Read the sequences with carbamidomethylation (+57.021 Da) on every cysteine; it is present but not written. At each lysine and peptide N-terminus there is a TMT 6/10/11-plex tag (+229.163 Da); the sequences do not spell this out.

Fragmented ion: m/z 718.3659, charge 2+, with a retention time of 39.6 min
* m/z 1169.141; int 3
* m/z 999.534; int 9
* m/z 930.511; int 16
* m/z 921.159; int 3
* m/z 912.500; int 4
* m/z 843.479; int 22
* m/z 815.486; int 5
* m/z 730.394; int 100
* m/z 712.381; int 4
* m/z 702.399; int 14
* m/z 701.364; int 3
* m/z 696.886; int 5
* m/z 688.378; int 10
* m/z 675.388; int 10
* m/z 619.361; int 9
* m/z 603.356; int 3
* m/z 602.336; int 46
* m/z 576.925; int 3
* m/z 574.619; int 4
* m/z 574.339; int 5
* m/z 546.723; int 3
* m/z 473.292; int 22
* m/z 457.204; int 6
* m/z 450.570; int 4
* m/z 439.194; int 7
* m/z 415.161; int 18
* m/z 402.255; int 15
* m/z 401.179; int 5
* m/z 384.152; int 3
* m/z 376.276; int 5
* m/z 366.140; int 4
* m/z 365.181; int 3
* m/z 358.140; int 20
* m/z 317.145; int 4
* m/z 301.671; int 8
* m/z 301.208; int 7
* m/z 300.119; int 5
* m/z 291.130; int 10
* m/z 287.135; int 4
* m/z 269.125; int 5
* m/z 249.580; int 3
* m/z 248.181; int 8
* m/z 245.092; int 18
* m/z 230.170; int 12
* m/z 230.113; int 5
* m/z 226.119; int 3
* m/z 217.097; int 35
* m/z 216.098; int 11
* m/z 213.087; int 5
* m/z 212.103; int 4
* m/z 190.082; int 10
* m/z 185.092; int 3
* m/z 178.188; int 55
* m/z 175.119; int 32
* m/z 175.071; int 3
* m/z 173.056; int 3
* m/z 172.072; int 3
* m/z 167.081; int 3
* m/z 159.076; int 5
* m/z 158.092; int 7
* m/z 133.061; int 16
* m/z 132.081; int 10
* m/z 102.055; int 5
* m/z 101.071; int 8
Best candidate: ATAEQISSQTGN (99%)
Modified residues: only the fixed ones | Calculated monoisotopic mass: 1434.7153 Da | Share of listed intensity explained: 54% | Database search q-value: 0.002 | Source protein: 2,4-dienoyl-CoA reductase [(3E)-enoyl-CoA-producing], mitochondrial (DECR1, Q16698) | Taxon: Homo sapiens | Stretches of unproven order: S8-Q9
Explained peaks: Q immonium (101.071) | E immonium (102.055) | y1 (133.061) | TG internal (159.076) | y2-H2O (172.072) | y2-NH3 (173.056) | SS internal (175.071) | y2 (190.082) | QT-H2O internal (212.103) | SQ internal (216.098) | QT internal (230.113) | tag ion (230.170) | QTG-H2O internal (269.125) | QTG internal (287.135) | y3 (291.130) | b1 (301.208) | SQT internal (317.145) | y4-H2O (401.179) | b2 (402.255) | b3 (473.292) | a4 (574.339) | b4 (602.336) | a5 (702.399) | b5-H2O (712.381) | b5 (730.394) | a6 (815.486) | b6 (843.479) | b7-H2O (912.500) | b7 (930.511) | b8-H2O (999.534)

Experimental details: This one is from Homo sapiens. Proteins were proteolysed with trypsin. Instrument: Q Exactive (fragmentation by HCD).